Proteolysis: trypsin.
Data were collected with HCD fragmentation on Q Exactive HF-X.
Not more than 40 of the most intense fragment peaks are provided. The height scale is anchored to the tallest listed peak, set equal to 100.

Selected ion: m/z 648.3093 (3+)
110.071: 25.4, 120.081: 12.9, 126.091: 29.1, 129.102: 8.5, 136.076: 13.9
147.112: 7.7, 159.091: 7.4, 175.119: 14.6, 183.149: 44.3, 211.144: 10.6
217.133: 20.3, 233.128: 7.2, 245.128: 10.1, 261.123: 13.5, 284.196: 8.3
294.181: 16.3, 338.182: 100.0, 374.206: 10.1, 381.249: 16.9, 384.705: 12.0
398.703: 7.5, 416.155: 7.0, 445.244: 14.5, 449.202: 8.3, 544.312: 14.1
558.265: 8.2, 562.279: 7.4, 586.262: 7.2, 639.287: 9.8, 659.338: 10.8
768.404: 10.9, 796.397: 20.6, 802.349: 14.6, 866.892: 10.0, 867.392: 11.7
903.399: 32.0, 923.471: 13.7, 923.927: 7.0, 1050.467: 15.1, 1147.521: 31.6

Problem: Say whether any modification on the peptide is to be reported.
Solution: Yes, modified as follows: acetylation on K3.

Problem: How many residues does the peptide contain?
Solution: A total of 14 residues.

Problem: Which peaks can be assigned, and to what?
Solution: 110.071 (imm(H)); 120.081 (imm(F)); 126.091 (imm(K(ac)-NH3)); 136.076 (imm(Y)); 159.091 (imm(W)); 175.119 (y1); 183.149 (a2); 211.144 (b2); 217.133 (int(PF-CO)); 245.128 (int(PF)); 284.196 (int(LK[+42.0106])); 338.182 (y2); 381.249 (b3); 398.703 (b6²⁺); 416.155 (int(YDH)); 449.202 (int(K[+42.0106]YD)); 544.312 (b4); 562.279 (b9-H2O²⁺); 586.262 (int(K[+42.0106]YDH)); 639.287 (y4); 659.338 (b5); 768.404 (a6); 796.397 (b6); 802.349 (y5); 866.892 (y12²⁺); 867.392 (y12²⁺ M+1); 903.399 (y6); 1050.467 (y7); 1147.521 (y8)

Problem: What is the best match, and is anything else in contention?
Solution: PLK[+42.0106]YDHPFTYWDYR (99%)

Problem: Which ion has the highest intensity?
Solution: The signal at m/z 338.182 corresponds to y2, namely the last 2 residues (YR), charge 1+.

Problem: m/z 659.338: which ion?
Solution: Assignment for m/z 659.338: b5, i.e. the first 5 residues (PLKYD), charge 1+.

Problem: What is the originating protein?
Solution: Exonuclease (SCO6341, O86610), residues 194 to 207.